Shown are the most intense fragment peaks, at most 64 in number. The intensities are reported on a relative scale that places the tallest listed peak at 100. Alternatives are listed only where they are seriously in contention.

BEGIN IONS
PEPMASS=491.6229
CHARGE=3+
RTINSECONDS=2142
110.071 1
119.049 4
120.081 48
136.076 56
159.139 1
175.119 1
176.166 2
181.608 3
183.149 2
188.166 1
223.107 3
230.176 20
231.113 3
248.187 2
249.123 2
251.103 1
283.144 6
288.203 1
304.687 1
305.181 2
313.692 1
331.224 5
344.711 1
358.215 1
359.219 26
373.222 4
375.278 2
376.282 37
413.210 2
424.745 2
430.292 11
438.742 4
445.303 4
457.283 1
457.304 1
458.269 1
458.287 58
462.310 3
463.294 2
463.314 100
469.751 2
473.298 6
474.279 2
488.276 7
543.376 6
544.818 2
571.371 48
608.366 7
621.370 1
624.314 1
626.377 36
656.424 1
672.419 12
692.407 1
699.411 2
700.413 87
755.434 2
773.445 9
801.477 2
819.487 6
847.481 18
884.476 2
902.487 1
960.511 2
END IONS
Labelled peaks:
376.282	y1
463.314	y2
626.377	y3
313.692	y3(2+)
773.445	y4
902.487	y5
359.219	b1
458.287	b2
571.371	b3
700.413	b4
847.481	b5
445.303	y2-H2O
608.366	y3-H2O
304.687	y3-H2O(2+)
305.181	y3-NH3(2+)
755.434	y4-H2O
884.476	y5-H2O
331.224	a1
430.292	a2
543.376	a3
672.419	a4
819.487	a5
120.081	imm F
136.076	imm Y
What it could be:
  (+229.16)-EVIEFYSK(+229.16) (very high)
Elemental formula: C64[13C]8H111N11[15N]2O19
Error: +9.5 ppm
Intensity explained: 84%
Bond coverage: 7 of 7
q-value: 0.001
Measured neutral mass: 1471.847 Da

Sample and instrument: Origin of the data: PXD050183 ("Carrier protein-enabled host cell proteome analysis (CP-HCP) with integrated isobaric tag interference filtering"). Sample from Escherichia coli. Experimental condition: strain: DH5-alpha; material: cell lysate digest; medium: LB broth. Cleaved with trypsin. How were the spectra acquired? On Orbitrap Fusion, using HCD.